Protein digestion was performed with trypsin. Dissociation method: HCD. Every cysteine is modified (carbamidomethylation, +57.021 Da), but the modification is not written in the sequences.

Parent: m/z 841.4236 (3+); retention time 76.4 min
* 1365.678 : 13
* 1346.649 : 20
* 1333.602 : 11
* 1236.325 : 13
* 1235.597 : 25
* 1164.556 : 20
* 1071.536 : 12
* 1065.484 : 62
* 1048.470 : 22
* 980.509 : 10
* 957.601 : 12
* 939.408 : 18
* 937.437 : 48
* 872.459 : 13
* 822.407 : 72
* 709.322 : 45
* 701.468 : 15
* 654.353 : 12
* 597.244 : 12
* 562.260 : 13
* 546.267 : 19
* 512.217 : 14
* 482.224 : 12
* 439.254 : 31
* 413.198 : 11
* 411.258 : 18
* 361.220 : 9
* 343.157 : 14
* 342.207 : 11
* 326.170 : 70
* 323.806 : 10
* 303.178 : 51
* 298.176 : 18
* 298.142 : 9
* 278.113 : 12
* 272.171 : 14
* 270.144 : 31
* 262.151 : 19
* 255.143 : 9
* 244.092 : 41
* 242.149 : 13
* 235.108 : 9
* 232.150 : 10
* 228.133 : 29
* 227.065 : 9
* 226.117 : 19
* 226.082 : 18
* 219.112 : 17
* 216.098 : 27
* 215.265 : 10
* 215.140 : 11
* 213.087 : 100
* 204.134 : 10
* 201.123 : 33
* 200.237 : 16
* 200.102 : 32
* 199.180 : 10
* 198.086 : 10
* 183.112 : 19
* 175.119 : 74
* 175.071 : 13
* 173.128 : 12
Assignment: SSIPDILSQFAQAVQDLYNEGAR
Estimated probability: 90%
Lower-ranked matches: none
Modifications: none; Chemical formula: C110H172N30O38; Mass error: +1.6 ppm; Backbone bonds with an ion: 10 of 22; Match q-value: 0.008
Peak labels: b2 175.071; y1 175.119; b3-H2O 270.144; int SIP 298.176; y3 303.178; int IPD 326.170; int IPDI 439.254; b5-H2O 482.224; y5 546.267; y6 709.322; y7 822.407; y8 937.437; y9-NH3 1048.470; y9 1065.484; b10-NH3 1071.536; y10 1164.556; y11 1235.597; y12-NH3 1346.649